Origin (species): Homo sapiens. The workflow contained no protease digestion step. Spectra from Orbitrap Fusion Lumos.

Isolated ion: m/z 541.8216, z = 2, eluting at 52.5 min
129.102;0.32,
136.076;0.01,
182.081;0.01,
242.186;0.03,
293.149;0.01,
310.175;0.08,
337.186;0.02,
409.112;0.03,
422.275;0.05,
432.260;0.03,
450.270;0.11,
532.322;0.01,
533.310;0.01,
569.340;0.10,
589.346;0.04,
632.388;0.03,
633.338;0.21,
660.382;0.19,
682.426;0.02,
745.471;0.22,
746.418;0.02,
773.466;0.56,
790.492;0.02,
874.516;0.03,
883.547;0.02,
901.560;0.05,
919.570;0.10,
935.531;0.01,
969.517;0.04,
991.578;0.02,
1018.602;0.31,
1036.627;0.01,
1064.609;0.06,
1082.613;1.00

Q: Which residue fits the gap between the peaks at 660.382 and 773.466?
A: The difference is 113.084, which corresponds to leucine or isoleucine (L/I), residue mass 113.084.

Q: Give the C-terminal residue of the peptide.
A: Y, tyrosine.

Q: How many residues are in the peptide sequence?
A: Number of residues: 9.

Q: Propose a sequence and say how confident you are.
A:
#1 RVYLGALKY (confidence 0.99)

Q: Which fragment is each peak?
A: b7 = 773.466, a7 = 745.471, b6 = 660.382, y2 = 310.175, b8 = 901.560, b5 = 589.346, a6 = 632.388, b8-H2O = 883.547, y2-NH3 = 293.149, precursor-NH3²⁺ = 533.310, b4 = 532.322, y1 = 182.081, Imm-Y = 136.076

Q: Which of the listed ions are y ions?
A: y1 and y2.

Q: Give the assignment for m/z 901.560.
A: At m/z 901.560 the ion is b8, which denotes the first 8 residues (RVYLGALK), charge 1+.